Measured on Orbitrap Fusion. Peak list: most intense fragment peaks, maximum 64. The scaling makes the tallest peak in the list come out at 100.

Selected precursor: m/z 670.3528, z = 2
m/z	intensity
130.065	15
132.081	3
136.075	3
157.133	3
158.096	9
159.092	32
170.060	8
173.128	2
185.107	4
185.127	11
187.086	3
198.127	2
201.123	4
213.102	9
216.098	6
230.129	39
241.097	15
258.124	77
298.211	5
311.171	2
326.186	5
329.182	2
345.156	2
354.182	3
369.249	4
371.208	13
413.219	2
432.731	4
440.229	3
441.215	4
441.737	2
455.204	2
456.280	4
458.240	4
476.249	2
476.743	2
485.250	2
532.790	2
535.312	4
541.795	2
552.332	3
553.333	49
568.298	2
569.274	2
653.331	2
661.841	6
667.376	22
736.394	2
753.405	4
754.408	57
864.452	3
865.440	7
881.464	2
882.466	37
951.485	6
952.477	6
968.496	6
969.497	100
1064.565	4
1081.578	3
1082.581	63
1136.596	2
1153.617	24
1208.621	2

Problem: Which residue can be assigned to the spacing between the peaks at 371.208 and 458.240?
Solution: A residue mass of 87.032, that of serine (S), matches the observed gap of 87.032.

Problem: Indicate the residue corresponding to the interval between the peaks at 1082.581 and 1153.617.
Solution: The residue matching the gap of 71.036 is alanine (A), residue mass 71.037.

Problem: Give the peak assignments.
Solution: 159.092 imm W, 173.128 LS-CO internal, 185.127 y1, 201.123 LS internal, 216.098 SQ internal, 230.129 a2, 258.124 b2, 298.211 y2, 311.171 LSQ-H2O internal, 329.182 LSQ internal, 369.249 y3, 371.208 b3, 432.731 y8-H2O^2+, 440.229 b4-H2O, 441.737 y8^2+, 456.280 y4, 458.240 b4, 476.249 y9-H2O^2+, 476.743 y9-NH3^2+, 485.250 y9^2+, 532.790 y10-H2O^2+, 541.795 y10^2+, 553.333 y5, 569.274 b5-NH3, 661.841 p-NH3^2+, 667.376 y6, 736.394 y7-H2O, 754.408 y7, 864.452 y8-H2O, 865.440 y8-NH3, 882.466 y8, 951.485 y9-H2O, 952.477 y9-NH3, 969.497 y9, 1064.565 y10-H2O, 1082.581 y10, 1136.596 y11-NH3, 1153.617 y11

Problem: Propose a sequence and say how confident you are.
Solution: WALSQSNPSALR[+10.0083] - 0.99

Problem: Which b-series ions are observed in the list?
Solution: b2, b3 and b4.

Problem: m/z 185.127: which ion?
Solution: m/z 185.127 represents y1, namely the last residue (R), charge 1+.

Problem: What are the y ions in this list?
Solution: y1, y2, y3, y4, y5, y6, y7, y8, y9, y10 and y11.

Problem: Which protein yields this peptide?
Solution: Transitional endoplasmic reticulum ATPase (VCP, P55072), residues 454 to 465.